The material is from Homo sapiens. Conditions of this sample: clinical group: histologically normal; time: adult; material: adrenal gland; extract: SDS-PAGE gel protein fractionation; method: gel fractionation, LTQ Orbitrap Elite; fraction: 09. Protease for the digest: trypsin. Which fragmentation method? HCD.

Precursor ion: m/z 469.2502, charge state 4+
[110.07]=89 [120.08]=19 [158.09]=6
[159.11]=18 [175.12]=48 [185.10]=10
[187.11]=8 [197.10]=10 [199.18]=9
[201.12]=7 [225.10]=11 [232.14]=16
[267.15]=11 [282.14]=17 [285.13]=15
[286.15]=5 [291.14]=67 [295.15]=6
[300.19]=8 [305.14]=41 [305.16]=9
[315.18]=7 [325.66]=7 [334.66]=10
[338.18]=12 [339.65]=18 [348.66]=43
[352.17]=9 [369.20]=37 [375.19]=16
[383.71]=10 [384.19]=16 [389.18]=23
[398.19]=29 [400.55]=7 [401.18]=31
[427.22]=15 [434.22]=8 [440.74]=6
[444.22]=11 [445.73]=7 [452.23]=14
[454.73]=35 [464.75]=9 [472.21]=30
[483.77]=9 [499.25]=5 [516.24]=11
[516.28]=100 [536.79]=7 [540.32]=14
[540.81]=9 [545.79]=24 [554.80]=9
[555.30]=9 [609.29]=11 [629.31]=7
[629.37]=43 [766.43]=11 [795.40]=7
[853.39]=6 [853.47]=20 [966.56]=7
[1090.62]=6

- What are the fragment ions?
  immonium H (110.07), immonium F (120.08), y1-NH3 (158.09), SV-CO internal (159.11), y1 (175.12), y3 2+ (185.10), SV internal (187.11), HS-CO internal (197.10), LS internal (201.12), HS internal (225.10), y2 (232.14), FH internal (285.13), b2 (286.15), SVL internal (300.19), b5 2+ (305.14), y5 2+ (315.18), LSH internal (338.18), b6-H2O 2+ (339.65), b6 2+ (348.66), y3-NH3 (352.17), y3 (369.20), y6 2+ (383.71), b7-H2O 2+ (389.18), b7 2+ (398.19), b3 (401.18), y7 2+ (427.22), a4 (444.22), b8 2+ (454.73), prec-H2O 4+ (464.75), b4 (472.21)

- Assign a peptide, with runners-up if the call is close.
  {"ERDAHSVLLSHIFHGR": 0.99}

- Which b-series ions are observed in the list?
  b2, b3, b4, b5, b6, b7 and b8.

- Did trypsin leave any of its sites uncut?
  Missed cleavage count: 1; located after R2.